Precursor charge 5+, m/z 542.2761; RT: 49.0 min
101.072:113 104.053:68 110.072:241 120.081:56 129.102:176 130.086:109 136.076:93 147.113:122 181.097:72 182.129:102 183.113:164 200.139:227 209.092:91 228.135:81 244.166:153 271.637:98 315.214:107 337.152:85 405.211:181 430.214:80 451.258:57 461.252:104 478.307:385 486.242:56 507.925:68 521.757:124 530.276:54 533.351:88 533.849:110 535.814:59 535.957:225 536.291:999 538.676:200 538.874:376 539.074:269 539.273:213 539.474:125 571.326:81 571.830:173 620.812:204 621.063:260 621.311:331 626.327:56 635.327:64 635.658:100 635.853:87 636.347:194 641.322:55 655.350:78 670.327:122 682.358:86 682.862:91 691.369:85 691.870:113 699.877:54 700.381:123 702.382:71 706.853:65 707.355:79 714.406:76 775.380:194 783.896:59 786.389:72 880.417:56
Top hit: QVPRVSDDVYRNHVAGQMLHGGGSK
Match confidence: 0.90
Mods: none
Elemental formula: C114H183N39O36S
Theoretical neutral mass: 2706.3409 Da
Mass error: +1.2 ppm
Explained intensity: 40%
Backbone bonds with an ion: 9 of 24
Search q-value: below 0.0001
Protein match: Carnitine O-acetyltransferase (Crat, P47934)
Position in protein: 291-315
Measured neutral mass: 2706.344 Da
Stretches of unproven order: Q1-V2, P3-H13, G16-Q17, G21-S24
Fragment ions:
101.072 113 a1
104.053 68 imm M
110.072 241 imm H
120.081 56 n/a
129.102 176 y1-H2O
130.086 109 y1-NH3
136.076 93 imm Y
147.113 122 y1
181.097 72 n/a
182.129 102 n/a
183.113 164 n/a
200.139 227 a2
209.092 91 n/a
228.135 81 b2
244.166 153 n/a
271.637 98 y6(2+)
315.214 107 n/a
337.152 85 n/a
405.211 181 y5
430.214 80 internal GQML
451.258 57 n/a
461.252 104 n/a
478.307 385 n/a
486.242 56 y10(2+)
507.925 68 n/a
521.757 124 y11(2+)
530.276 54 n/a
533.351 88 n/a
533.849 110 n/a
535.814 59 n/a
535.957 225 n/a
536.291 999 n/a
538.676 200 precursor-H2O(5+)
538.874 376 precursor-NH3(5+)
539.074 269 precursor-NH3(5+) M+1
539.273 213 precursor-NH3(5+) M+2
539.474 125 precursor-NH3(5+) M+3
571.326 81 n/a
571.830 173 n/a
620.812 204 n/a
621.063 260 n/a
621.311 331 n/a
626.327 56 n/a
635.327 64 n/a
635.658 100 n/a
635.853 87 n/a
636.347 194 n/a
641.322 55 b17(3+)
655.350 78 y7
670.327 122 n/a
682.358 86 n/a
682.862 91 n/a
691.369 85 n/a
691.870 113 n/a
699.877 54 n/a
700.381 123 n/a
702.382 71 n/a
706.853 65 b12-NH3(2+)
707.355 79 b12-NH3(2+) M+1
714.406 76 n/a
775.380 194 b13-NH3(2+)
783.896 59 b13(2+)
786.389 72 y8
880.417 56 b8-NH3

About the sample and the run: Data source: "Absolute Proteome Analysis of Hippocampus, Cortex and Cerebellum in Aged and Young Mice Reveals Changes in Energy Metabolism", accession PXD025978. The sample analysed here came from Mus musculus. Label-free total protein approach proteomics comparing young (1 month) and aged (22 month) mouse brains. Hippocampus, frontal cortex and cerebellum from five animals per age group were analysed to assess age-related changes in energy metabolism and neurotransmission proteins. Conditions of this sample: strain: C57BL/10J; extract: SDS lysate, MED FASP LysC and trypsin digest. Proteolysis: trypsin. The measurements used Q Exactive HF as the mass spectrometer and HCD for fragmentation.